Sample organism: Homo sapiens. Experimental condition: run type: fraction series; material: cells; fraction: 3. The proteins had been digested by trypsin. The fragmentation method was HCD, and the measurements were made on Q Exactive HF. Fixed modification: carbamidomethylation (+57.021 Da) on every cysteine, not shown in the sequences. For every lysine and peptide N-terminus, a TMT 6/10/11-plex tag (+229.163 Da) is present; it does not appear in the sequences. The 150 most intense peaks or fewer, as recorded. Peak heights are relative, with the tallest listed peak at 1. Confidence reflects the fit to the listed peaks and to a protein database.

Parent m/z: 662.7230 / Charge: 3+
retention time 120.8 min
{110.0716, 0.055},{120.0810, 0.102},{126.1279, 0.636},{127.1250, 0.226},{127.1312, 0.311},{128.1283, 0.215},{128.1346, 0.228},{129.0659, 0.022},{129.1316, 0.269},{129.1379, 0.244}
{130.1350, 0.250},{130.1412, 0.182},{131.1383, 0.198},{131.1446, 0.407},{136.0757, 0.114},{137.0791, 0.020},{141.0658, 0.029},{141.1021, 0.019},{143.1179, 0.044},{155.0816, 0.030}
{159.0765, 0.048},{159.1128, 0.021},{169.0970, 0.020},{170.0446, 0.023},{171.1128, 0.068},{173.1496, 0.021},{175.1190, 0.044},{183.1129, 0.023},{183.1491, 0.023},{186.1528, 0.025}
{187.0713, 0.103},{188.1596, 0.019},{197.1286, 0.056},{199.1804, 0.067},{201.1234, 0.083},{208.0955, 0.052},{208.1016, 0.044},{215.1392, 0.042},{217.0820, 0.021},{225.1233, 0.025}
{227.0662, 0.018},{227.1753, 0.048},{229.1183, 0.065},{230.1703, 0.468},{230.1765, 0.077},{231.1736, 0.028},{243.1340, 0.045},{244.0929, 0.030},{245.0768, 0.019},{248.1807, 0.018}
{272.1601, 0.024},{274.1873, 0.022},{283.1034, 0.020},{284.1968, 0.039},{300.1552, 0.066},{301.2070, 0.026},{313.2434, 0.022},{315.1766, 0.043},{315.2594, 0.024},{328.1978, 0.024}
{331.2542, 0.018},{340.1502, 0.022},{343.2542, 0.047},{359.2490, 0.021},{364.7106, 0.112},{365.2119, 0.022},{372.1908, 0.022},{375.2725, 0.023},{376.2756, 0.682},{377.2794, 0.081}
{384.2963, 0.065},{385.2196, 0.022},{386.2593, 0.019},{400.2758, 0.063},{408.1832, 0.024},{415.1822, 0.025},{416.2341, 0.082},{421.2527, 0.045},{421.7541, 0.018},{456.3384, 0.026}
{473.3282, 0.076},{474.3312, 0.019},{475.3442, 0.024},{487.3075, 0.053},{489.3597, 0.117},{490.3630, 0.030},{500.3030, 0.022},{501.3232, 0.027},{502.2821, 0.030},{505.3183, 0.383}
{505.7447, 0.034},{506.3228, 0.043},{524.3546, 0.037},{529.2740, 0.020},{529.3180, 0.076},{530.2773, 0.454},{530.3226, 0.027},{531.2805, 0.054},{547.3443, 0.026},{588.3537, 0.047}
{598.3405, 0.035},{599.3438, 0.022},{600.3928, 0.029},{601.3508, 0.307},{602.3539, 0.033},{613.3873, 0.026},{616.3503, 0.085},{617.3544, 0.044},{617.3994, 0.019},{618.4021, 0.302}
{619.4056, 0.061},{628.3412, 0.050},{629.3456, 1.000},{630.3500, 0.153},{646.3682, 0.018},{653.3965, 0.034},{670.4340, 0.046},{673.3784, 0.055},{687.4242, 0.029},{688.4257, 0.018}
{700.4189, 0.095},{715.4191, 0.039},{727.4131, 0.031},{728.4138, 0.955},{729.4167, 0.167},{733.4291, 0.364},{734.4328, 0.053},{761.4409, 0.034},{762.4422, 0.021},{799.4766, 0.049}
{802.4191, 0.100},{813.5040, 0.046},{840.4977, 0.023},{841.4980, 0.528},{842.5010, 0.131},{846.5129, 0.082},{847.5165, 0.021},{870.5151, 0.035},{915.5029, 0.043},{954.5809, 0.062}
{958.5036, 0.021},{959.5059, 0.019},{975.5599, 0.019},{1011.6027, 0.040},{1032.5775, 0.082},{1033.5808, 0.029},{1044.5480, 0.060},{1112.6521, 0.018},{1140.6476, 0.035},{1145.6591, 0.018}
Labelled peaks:
- tag reporter, 126.1279
- tag reporter, 127.1250
- tag reporter, 127.1312
- tag reporter, 128.1283
- tag reporter, 128.1346
- tag reporter, 129.1316
- tag reporter, 129.1379
- tag reporter, 130.1350
- tag reporter, 130.1412
- tag reporter, 131.1383
- tag reporter, 131.1446
- internal LG-CO, 143.1179
- internal GE-CO, 159.0765
- internal LG, 171.1128
- internal GE, 187.0713
- internal LL-CO, 199.1804
- internal ID-CO, 201.1234
- internal EI-CO, 215.1392
- internal EI-H2O, 225.1233
- internal LL, 227.1753
- internal ID, 229.1183
- cleaved tag, 230.1703
- cleaved tag isotope, 231.1736
- internal EI, 243.1340
- internal EN, 244.0929
- internal LLG, 284.1968
- internal LGE, 300.1552
- y1-NH3, 359.2490
- y1, 376.2756
- y1 isotope, 377.2794
- internal GEID, 415.1822
- b2, 416.2341
- y2-H2O, 487.3075
- a3, 502.2821
- y2, 505.3183
- y2 isotope, 506.3228
- b3, 530.2773
- b3 isotope, 531.2805
- y3-H2O, 600.3928
- a4, 601.3508
- a4 isotope, 602.3539
- y3, 618.4021
- y3 isotope, 619.4056
- b4, 629.3456
- b4 isotope, 630.3500
- a5, 700.4189
- y4-H2O, 715.4191
- b5, 728.4138
- b5 isotope, 729.4167
- y4, 733.4291
- y4 isotope, 734.4328
- a6, 813.5040
- b6, 841.4980
- b6 isotope, 842.5010
- y5, 846.5129
- y5 isotope, 847.5165
- b7, 954.5809
- y6, 975.5599
- b8, 1011.6027
- y7, 1032.5775
- y7 isotope, 1033.5808
- a9, 1112.6521
- b9, 1140.6476
- y8, 1145.6591
Rank 1: GENVVLLGEIDLEK 99%
Formula: C83[13C]8H154N18[15N]2O28
Precursor mass error: +1.1 ppm
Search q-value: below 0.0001
Organism: Homo sapiens
Neutral mass: 1985.147 Da
Residues the ladder does not order: G1-E2